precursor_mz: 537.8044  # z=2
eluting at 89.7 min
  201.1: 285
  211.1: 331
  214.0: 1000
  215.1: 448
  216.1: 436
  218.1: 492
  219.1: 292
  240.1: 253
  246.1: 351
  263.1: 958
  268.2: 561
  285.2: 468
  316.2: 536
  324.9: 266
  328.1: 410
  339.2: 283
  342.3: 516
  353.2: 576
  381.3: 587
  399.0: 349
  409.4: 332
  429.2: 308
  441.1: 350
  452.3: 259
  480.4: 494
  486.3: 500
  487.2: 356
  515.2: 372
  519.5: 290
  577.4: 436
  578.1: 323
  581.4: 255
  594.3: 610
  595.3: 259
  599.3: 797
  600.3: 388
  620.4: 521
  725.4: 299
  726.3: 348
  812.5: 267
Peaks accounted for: 263.1: y2, 316.2: b3, 429.2: b4, 486.3: b5, 599.3: b6, 812.5: b8, 201.1: b2-H2O, 581.4: b6-H2O, 600.3: b6 M+1
Proposed peptide: FAPIGLVNML
Probability: 98%
Competing matches: none close
Calculated monoisotopic mass: 1073.5943 Da
Mass error: -0.1 ppm
Cleavage: one end was not made by the enzyme

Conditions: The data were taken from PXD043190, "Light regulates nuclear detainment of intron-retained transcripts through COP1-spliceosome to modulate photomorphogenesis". Taxonomy: Arabidopsis thaliana. The sample: genotype: DCS6 overexpression (YFP tag); treatment: immunoprecipitation bait DCS6 (YFP tag). Proteolysis: trypsin. Instrument = Orbitrap Fusion; fragmentation = HCD. Fragment tolerance: 0.5 m/z.